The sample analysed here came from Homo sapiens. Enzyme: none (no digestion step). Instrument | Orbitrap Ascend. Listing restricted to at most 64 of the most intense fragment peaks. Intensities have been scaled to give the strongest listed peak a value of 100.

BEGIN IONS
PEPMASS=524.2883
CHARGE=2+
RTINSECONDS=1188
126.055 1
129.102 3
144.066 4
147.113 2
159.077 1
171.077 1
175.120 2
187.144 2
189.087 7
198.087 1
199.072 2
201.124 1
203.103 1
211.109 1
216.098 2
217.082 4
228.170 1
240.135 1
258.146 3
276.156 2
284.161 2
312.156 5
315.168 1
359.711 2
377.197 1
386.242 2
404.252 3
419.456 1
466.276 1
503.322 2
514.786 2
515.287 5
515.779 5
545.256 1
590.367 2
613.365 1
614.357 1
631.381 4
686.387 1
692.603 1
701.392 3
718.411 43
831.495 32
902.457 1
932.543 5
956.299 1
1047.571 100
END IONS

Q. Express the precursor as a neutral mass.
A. From (m/z − 1.00728) × 2 we get 1046.562 Da.

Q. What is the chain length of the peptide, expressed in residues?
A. A total of 9 residues.

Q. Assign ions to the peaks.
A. 147.11 (y1+) | 276.16 (y2+) | 404.25 (y3+) | 503.32 (y4+) | 631.38 (y5+) | 718.41 (y6+) | 359.71 (y6++) | 831.50 (y7+) | 932.54 (y8+) | 217.08 (b2+) | 545.26 (b5+) | 129.10 (y1-H2O+) | 258.15 (y2-H2O+) | 386.24 (y3-H2O+) | 613.37 (y5-H2O+) | 614.36 (y5-NH3+) | 199.07 (b2-H2O+) | 312.16 (b3-H2O+) | 189.09 (a2+) | 515.29 (p-H2O++) | 515.78 (p-NH3++) | 1047.57 (p+) | 198.09 (internal SQ-H2O) | 201.12 (internal IS) | 216.10 (internal SQ) | 228.17 (internal VK) | 315.17 (internal SQV)

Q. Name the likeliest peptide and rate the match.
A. DTISQVKEK
How sure: firm, 99%

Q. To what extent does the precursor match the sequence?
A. m/z (calc) = 524.2877; error = +1.2 ppm.